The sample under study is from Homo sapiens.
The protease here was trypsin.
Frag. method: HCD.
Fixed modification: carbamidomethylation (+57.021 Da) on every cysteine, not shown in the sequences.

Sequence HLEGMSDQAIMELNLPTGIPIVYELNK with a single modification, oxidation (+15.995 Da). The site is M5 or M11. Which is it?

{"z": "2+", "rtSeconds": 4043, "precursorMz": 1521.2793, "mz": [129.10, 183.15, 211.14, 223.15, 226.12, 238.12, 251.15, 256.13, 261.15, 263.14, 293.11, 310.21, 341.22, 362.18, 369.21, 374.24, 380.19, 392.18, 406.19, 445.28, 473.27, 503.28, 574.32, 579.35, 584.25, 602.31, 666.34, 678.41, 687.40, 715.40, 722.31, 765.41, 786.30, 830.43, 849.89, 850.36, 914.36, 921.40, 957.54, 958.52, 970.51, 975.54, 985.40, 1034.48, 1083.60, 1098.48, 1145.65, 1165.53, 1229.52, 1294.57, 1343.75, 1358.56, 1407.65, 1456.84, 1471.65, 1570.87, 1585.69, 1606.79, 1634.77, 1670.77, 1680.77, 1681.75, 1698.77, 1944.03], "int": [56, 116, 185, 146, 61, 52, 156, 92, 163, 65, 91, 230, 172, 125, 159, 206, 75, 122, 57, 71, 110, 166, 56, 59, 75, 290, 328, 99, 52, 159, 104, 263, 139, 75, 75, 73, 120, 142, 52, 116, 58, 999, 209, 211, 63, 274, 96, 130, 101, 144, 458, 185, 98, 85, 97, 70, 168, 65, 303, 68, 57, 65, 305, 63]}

The modification is assigned to M5: HLEGM[+15.9949]SDQAIMELNLPTGIPIVYELNK. Take b7 at 786.30, b9 at 985.40 and b10 at 1098.48: this evidence fits M5 and not M11.

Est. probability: 99%
Annotation: y1-H2O = 129.10, int(LP-CO) = 183.15, int(LP) = 211.14, a2 = 223.15, int(PTG-H2O) = 238.12, b2 = 251.15, int(PTG) = 256.13, y2 = 261.15, int(VY) = 263.14, int(YE) = 293.11, int(PIV) = 310.21, int(LNL) = 341.22, b3-H2O = 362.18, int(LPTG) = 369.21, y3 = 374.24, b3 = 380.19, int(VYE) = 392.18, int(YEL) = 406.19, int(PIVY) = 473.27, y4 = 503.28, int(PTGIPI) = 579.35, b5 = 584.25, int(PIVYE) = 602.31, y5 = 666.34, int(PIVYEL) = 715.40, b7-CH4SO = 722.31, y6 = 765.41, b7 = 786.30, b15++ = 849.89, b8-CH4SO = 850.36, b8 = 914.36, b9-CH4SO = 921.40, y8-NH3 = 958.52, y8 = 975.54, b9 = 985.40, b10-CH4SO = 1034.48, b10 = 1098.48, y10 = 1145.65, b11-CH4SO = 1165.53, b11 = 1229.52, b12-CH4SO = 1294.57, y12 = 1343.75, b12 = 1358.56, b13-CH4SO = 1407.65, y13 = 1456.84, b13 = 1471.65, y14 = 1570.87, b14 = 1585.69, b15-CH4SO = 1634.77, a15 = 1670.77, b15-H2O = 1680.77, b15-NH3 = 1681.75, b15 = 1698.77, y17 = 1944.03